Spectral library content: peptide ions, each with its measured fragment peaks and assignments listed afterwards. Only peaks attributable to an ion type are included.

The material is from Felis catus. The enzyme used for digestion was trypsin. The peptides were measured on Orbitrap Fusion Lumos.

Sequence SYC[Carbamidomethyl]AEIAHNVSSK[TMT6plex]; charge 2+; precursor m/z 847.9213
110.071	11% <immonium H>
133.042	25% <immonium C(cam)>
209.103	14% <internal-AH>
223.106	20% <a2>
230.169	68% <whole tag>
232.074	17% <internal-C[Carbamidomethyl]A>
361.116	26% <internal-C[Carbamidomethyl]AE>
376.274	31% <y1>
411.132	33% <b3>
450.758	16% <y6 2+>
550.338	51% <y3>
583.215	16% <a5>
593.202	21% <b5-H2O>
611.211	30% <b5>
649.406	41% <y4>
763.449	78% <y5>
839.405	17% <p-NH3 2+>
883.488	16% <y6-NH3>
900.506	100% <y6>
932.386	14% <b8>
971.543	63% <y7>
1084.630	24% <y8>
How sure: near certain

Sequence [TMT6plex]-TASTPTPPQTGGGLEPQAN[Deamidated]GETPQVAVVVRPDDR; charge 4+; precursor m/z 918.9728
101.071	4% <immonium Q>
175.118	24% <y1>
226.118	11% <internal-PQ>
230.169	12% <whole tag>
290.145	27% <y2>
297.155	7% <internal-PQA>
323.171	10% <internal-PPQ>
402.255	6% <b2>
424.217	5% <internal-TPPQ>
489.285	8% <b3>
502.226	6% <y4>
572.324	12% <b4-H2O>
590.333	26% <b4>
675.876	18% <y12 2+>
683.678	9% <y19 3+>
726.402	29% <y13 2+>
760.438	18% <a6>
770.423	12% <b6-H2O>
788.432	91% <b6>
810.429	5% <y15-H2O 2+>
819.432	100% <y15 2+>
876.945	35% <y16 2+>
912.466	30% <y17 2+>
962.480	35% <y28 3+>
976.493	9% <y18 2+>
1016.011	9% <y19-H2O 2+>
1025.018	76% <y19 2+>
1089.539	7% <y20 2+>
1110.591	6% <b9>
1203.103	7% <y23 2+>
1231.619	7% <y24 2+>
1282.137	17% <y25 2+>
1394.694	10% <y27 2+>
1637.847	5% <y15>
How sure: near certain